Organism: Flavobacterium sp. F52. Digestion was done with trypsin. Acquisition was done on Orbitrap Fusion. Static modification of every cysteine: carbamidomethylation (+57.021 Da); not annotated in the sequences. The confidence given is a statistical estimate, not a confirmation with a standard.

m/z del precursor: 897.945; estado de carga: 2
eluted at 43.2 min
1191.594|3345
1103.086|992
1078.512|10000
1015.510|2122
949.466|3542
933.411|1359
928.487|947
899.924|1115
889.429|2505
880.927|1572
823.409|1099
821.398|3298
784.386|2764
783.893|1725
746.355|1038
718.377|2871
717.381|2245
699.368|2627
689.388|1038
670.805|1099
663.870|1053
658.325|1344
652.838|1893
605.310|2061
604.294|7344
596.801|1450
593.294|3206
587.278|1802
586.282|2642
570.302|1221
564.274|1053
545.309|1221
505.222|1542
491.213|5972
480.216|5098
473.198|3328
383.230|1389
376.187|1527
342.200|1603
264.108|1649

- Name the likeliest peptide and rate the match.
  EVFDLIEQDIIEGM(ox)K (secure)

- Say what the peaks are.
  342.20 -> DLI internal | 376.19 -> b3 | 473.20 -> b4-H2O | 480.22 -> y4 | 491.21 -> b4 | 586.28 -> b5-H2O | 593.29 -> y5 | 604.29 -> b5 | 652.84 -> y11(2+) | 689.39 -> a6 | 699.37 -> b6-H2O | 717.38 -> b6 | 783.89 -> y13(2+) | 821.40 -> y7 | 889.43 -> p-NH3(2+) | 949.47 -> y8 | 1078.51 -> y9 | 1191.59 -> y10

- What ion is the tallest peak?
  At m/z 1078.512 the ion is y9, which denotes the last 9 residues (EQDIIEGMK), charge 1+.

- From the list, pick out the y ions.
  y4, y5, y7, y8, y9, y10, y11 and y13.